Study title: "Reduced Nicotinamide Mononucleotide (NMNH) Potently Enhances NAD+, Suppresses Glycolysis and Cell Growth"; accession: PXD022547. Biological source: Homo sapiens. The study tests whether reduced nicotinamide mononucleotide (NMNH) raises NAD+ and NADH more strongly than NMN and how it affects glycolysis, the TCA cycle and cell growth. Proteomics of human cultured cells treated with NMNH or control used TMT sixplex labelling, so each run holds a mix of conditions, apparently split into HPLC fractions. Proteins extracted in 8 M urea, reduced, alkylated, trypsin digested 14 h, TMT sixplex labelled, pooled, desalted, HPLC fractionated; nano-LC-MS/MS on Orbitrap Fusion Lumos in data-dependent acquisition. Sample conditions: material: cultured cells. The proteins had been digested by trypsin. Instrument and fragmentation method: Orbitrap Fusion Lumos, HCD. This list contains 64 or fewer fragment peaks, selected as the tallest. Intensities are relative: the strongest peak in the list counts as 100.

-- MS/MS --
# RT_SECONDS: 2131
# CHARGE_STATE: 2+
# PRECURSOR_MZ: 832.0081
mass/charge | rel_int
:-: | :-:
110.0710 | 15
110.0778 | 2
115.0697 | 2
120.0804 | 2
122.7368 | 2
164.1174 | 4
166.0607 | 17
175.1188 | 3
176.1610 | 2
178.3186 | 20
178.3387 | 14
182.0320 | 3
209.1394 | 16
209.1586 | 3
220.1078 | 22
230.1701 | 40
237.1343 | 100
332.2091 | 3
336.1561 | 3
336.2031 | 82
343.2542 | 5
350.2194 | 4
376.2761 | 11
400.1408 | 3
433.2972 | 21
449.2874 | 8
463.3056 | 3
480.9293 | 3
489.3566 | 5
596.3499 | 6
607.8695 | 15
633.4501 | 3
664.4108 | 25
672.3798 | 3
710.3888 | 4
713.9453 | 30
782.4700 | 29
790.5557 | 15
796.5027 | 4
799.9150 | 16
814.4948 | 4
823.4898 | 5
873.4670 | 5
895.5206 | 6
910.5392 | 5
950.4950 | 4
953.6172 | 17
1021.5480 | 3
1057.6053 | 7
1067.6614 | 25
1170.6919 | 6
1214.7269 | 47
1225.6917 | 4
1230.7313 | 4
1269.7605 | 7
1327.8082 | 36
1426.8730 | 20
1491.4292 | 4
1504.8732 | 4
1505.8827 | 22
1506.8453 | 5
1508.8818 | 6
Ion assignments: 376.2761 y1 +K(tmt); 433.2972 y2 +G; 790.5557 y3 +K(tmt); 953.6172 y4 +Y; 1067.6614 y5 +N; 1214.7269 y6 +F; 607.8695 y6^2; 1327.8082 y7 +I; 664.4108 y7^2; 1426.8730 y8 +V; 713.9453 y8^2; 782.4700 y9^2 +H; 237.1343 b2 +VH; 336.2031 b3 +V; 449.2874 b4 +I; 596.3499 b5 +F; 873.4670 b7 +NY; 209.1394 a2; 823.4898 parent-NH3^2; 350.2194 internal-HVI; 110.0710 Imm-H; 120.0804 Imm-F; 230.1701 intact tag
First choice: VHVIFNYK(tmt)GK(tmt)
Probability: 99%
Other contenders: none
Mods: a TMT 6/10/11-plex tag on K8 and a TMT 6/10/11-plex tag on K10
Molecular formula: C74[13C]8H129N17[15N]2O17
Calculated monoisotopic mass: 1662.0023 Da
Share of listed intensity explained: 71%
Precursor neutral mass: 1662.002 Da
Order not shown by the fragments: none